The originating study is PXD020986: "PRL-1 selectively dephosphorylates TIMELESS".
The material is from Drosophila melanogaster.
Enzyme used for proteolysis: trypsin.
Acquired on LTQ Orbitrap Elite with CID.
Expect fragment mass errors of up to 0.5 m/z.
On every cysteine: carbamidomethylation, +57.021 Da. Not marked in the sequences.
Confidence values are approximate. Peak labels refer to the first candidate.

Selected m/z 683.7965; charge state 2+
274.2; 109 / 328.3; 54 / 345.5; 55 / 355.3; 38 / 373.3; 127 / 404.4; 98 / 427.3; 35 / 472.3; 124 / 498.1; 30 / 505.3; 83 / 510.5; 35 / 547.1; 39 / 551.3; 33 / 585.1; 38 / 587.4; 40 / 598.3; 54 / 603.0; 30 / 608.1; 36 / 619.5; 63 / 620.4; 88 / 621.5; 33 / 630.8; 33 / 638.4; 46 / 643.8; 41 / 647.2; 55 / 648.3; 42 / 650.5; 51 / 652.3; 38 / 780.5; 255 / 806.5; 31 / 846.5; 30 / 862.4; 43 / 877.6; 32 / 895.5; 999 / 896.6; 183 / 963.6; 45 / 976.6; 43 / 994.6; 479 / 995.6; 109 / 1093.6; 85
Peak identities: 404.4 y(4) | 505.3 y(5) +T | 620.4 y(6) +D | 780.5 y(7) +C | 895.5 y(8) +D | 994.6 y(9) +V | 1093.6 y(10) +V | 274.2 b(3) +SGE | 373.3 b(4) +V | 472.3 b(5) +V | 587.4 b(6) +D | 862.4 b(8) +CD | 963.6 b(9) +T | 877.6 y(8)-18 | 976.6 y(9)-18 | 355.3 b(4)-18 | 621.5 y(6) iso1 | 896.6 y(8) iso1 | 995.6 y(9) iso1
Proposed peptide: SGEVVDCDTGTAR - 99%
Modifications: only the fixed ones
Monoisotopic mass: 1365.5831 Da
Bond coverage: 7 of 12
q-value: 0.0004
Protein match: Discs large 5, isoform A (Dlg5, Q9VKG8)
Location: 1661-1673
Precursor neutral mass: 1365.578 Da
Stretches of unproven order: S1-E3, G10-R13